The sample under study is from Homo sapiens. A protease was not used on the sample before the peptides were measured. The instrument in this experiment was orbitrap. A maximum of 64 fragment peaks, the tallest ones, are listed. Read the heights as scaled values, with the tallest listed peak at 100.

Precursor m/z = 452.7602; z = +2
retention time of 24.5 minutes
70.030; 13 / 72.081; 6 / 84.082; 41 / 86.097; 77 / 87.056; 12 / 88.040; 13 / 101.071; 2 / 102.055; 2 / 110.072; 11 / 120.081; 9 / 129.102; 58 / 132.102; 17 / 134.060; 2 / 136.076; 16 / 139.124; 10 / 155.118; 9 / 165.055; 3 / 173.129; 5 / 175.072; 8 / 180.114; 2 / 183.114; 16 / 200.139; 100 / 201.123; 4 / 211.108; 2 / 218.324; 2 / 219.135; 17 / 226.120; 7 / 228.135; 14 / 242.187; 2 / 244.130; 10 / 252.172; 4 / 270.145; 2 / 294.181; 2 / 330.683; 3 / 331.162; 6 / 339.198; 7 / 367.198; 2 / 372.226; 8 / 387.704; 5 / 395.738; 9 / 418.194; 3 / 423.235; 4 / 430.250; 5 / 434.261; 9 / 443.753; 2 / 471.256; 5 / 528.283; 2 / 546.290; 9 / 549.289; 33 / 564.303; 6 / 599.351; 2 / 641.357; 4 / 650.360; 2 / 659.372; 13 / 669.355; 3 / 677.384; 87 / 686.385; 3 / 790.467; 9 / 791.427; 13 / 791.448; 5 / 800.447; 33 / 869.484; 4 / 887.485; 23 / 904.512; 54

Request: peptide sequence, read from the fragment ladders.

With m/z 452.7602 and charge 2+, the precursor has a neutral mass of 903.506 Da.

We read the y series from the C-terminus, starting from water plus a proton (19.018):
y1 132.102: +113.084 = L/I
y2 219.135: +87.033 = S
y4 434.261: +215.126 = a gap that fits K + S (order open)
y5 549.289: +115.028 = D
y6 677.384: +128.095 = K
y7 790.467: +113.083 = L/I
What remains between the final y ion and the whole peptide (MH+)? 114.05 = N

b series, N-terminal end first, starting from the mass of a proton (1.007):
b2 228.135: +227.128 = a gap that fits A + R, or L/I + N, or Q + V (order open)
b4 471.256: +243.121 = a gap that fits D + K, or R + S (order open)
b5 599.351: +128.095 = K
b6 686.385: +87.034 = S
Taking water and the last b ion from MH+ leaves 200.12 = a gap that fits L/I + S, or T + V (order open)

The peptide in the match is NLKDKSSL, at 903.503 Da by calculation. These steps cannot tell L from I.

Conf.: high
Identified fragments:
| m/z | ion |
|---|---|
| 84.082 | immonium K-NH3 |
| 86.097 | immonium L/I |
| 87.056 | a1 |
| 88.040 | immonium D |
| 132.102 | y1 |
| 175.072 | internal SS |
| 200.139 | a2 |
| 201.123 | y2-H2O |
| 211.108 | b2-NH3 |
| 219.135 | y2 |
| 228.135 | b2 |
| 242.187 | internal LK |
| 244.130 | internal KD |
| 330.683 | y6-NH3++ |
| 331.162 | internal DKS |
| 339.198 | y6++ |
| 372.226 | internal KDK |
| 395.738 | y7++ |
| 418.194 | internal DKSS |
| 434.261 | y4 |
| 443.753 | precursor-H2O++ |
| 471.256 | b4 |
| 549.289 | y5 |
| 599.351 | b5 |
| 659.372 | y6-H2O |
| 669.355 | b6-NH3 |
| 677.384 | y6 |
| 686.385 | b6 |
| 790.467 | y7 |
| 904.512 | precursor |